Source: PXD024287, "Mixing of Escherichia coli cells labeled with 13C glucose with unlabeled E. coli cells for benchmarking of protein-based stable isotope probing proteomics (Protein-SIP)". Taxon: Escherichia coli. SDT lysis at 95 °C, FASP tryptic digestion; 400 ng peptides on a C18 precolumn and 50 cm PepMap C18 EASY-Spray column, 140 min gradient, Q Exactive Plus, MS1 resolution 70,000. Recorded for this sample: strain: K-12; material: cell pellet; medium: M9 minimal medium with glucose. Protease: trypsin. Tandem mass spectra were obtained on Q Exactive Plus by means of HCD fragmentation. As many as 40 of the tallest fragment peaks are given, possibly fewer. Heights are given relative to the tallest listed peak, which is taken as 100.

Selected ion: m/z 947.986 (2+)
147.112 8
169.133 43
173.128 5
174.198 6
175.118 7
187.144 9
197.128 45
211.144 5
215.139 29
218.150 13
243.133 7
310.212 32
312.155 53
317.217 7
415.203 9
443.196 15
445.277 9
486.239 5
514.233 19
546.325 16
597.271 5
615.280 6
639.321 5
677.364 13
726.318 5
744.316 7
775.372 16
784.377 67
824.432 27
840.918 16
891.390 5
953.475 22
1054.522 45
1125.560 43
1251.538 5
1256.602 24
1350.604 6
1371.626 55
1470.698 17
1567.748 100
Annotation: 147.112 = y1; 187.144 = a2; 197.128 = b2-H2O; 211.144 = int IP; 215.139 = b2; 218.150 = y2; 310.212 = b3-H2O; 312.155 = int PVD; 317.217 = y3; 443.196 = int PVDM; 445.277 = y4; 514.233 = int PVDMA; 546.325 = y5; 615.280 = int PVDMAT; 677.364 = y6; 775.372 = y14-H2O++; 784.377 = y14++; 824.432 = y7; 840.918 = y15++; 953.475 = y8; 1054.522 = y9; 1125.560 = y10; 1256.602 = y11; 1371.626 = y12; 1470.698 = y13; 1567.748 = y14
Putative IDs: {"LTIPVDMATEFMTQVAK": "99%"}
Chemical formula: C84H139N19O26S2
Calculated mass: 1893.9580 Da
Cleavages seen: 15 of 16
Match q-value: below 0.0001
Protein match: Protein YdgA (ydgA, P77804)
Protein's organism: Escherichia coli
Residues the ladder does not order: L1-T2